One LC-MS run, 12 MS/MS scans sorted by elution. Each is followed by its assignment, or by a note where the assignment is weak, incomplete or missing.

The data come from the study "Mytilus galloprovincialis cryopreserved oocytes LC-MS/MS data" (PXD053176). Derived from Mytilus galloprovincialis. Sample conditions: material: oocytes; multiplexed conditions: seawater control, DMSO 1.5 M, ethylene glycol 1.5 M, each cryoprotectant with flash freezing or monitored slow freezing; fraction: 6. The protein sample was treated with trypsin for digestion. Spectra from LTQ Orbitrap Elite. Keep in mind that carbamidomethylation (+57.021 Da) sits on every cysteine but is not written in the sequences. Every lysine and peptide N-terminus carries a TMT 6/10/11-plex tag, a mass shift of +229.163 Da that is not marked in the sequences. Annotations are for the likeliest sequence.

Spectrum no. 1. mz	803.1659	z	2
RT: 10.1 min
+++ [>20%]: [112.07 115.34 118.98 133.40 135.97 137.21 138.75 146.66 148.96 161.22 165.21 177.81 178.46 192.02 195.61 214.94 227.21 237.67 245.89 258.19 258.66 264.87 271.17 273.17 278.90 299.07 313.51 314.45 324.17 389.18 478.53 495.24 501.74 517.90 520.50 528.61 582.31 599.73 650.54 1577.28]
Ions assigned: no assignments
Likeliest peptide: unknown

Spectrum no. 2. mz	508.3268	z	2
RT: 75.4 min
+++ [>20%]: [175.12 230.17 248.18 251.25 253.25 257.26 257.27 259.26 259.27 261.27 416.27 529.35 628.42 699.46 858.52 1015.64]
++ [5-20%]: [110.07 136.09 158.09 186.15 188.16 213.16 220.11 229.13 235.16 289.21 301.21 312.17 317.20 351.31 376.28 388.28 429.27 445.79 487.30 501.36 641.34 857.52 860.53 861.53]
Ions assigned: 175.12 y1, 487.30 y5, 317.20 b1, 416.27 b2, 529.35 b3, 628.42 b4, 699.46 b5, 158.09 y1-NH3, 229.13 y2-NH3, 289.21 a1, 388.28 a2, 501.36 a3, 1015.64 precursor, 230.17 whole tag
Likeliest peptide: SVIVAAAR (90%)
Bond coverage: 6 of 7

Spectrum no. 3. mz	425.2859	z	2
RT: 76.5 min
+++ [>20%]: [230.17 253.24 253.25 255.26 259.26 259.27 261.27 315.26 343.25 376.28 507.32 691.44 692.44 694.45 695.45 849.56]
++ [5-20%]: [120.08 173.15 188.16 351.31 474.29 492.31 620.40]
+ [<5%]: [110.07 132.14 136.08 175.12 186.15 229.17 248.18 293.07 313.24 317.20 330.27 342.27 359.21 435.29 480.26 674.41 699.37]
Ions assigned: no assignments
Likeliest peptide: unassigned

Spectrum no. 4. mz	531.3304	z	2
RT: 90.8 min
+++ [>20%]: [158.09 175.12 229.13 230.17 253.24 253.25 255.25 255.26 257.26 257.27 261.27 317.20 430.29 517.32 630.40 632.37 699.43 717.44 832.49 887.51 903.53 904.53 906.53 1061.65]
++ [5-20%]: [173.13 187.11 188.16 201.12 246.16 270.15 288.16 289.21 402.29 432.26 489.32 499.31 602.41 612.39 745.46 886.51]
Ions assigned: 175.12 y1, 246.16 y2, 432.26 y4, 632.37 y6, 745.46 y7, 317.20 b1, 430.29 b2, 517.32 b3, 630.40 b4, 717.44 b5, 158.09 y1-NH3, 229.13 y2-NH3, 499.31 b3-H2O, 612.39 b4-H2O, 699.43 b5-H2O, 289.21 a1, 402.29 a2, 489.32 a3, 602.41 a4, 1061.65 precursor, 270.15 internal SIS-H2O, 288.16 internal SIS, 230.17 whole tag
Likeliest peptide: SISISVAR (95%)
Bond coverage: 7 of 7

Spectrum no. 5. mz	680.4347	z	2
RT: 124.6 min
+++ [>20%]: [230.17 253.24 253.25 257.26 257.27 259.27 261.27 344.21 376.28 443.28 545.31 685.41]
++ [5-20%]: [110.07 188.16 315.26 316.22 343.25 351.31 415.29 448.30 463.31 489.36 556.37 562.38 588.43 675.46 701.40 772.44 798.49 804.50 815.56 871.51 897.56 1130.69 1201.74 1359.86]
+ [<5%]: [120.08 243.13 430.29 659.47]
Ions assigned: 376.28 y1, 463.31 y2, 562.38 y3, 675.46 y4, 804.50 y5, 344.21 b1, 443.28 b2, 556.37 b3, 685.41 b4, 798.49 b5, 897.56 b6, 316.22 a1, 415.29 a2, 1359.86 precursor, 230.17 whole tag
Likeliest peptide: NVIELVSK (95%)
Bond coverage: 7 of 7

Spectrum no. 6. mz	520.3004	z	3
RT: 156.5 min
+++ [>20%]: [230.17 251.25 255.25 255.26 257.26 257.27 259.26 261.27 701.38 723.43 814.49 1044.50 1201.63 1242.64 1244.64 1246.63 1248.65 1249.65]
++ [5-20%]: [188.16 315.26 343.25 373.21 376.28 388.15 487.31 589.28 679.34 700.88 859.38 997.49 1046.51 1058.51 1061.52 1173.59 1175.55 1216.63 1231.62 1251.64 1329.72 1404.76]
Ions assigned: 814.49 y6, 1216.63 y10, 343.25 b1, 487.31 b3, 315.26 a1, 230.17 whole tag
Likeliest peptide: IGSEEEVRVRR (35%)

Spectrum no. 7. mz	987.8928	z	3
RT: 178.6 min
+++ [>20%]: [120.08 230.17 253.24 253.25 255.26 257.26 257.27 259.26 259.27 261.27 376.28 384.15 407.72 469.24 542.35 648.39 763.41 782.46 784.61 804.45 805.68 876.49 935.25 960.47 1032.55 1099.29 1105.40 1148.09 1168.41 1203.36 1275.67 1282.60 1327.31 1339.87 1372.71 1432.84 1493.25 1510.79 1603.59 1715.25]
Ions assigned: no assignments
Likeliest peptide: unidentified

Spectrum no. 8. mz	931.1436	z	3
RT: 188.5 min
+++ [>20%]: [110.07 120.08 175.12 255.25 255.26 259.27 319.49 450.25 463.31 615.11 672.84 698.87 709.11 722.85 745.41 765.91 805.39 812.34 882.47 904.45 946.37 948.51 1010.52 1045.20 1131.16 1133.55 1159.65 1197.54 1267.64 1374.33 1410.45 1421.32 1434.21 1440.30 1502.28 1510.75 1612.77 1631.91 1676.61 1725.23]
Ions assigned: 175.12 y1, 1133.55 y11, 745.41 b4, 882.47 b5, 1010.52 b6, 698.87 b10-H2O 2+, 110.07 imm. H, 120.08 imm. F
Likeliest peptide: LICEHQAVSFMLADMAIGIESAR (45%)

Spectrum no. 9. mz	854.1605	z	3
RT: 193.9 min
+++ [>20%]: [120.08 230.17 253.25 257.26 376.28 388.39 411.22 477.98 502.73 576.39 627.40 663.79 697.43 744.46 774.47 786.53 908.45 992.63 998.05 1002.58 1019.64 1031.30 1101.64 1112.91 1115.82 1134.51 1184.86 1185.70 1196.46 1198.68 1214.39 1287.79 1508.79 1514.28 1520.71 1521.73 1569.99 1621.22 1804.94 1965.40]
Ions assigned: 376.28 y1, 576.39 y3, 786.53 y5, 627.40 b4, 774.47 b5, 1002.58 b7, 1101.64 b8, 120.08 imm. F, 230.17 whole tag
Likeliest peptide: AVLNFLDVSEQESIPLSIK (90%)
Bond coverage: 7 of 18

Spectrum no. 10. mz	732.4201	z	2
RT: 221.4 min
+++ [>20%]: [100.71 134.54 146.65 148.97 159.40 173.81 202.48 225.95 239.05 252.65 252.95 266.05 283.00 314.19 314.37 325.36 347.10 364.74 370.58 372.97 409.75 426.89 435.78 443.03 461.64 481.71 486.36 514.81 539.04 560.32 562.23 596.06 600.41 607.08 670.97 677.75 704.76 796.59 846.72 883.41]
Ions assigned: no assignments
Likeliest peptide: not identified

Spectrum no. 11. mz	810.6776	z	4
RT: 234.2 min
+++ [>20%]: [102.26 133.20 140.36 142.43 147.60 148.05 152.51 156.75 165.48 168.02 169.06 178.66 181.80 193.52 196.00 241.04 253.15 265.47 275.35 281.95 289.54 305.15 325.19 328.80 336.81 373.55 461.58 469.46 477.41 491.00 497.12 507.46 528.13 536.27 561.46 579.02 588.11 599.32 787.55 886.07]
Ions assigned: no assignments
Likeliest peptide: not identified

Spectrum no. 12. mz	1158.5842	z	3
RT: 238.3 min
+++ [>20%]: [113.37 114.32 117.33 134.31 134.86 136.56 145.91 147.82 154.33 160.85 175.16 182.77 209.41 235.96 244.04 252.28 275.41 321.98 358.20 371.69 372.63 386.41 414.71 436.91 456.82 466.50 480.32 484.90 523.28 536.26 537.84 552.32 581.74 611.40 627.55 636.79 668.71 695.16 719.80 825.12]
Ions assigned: no assignments
Likeliest peptide: unassigned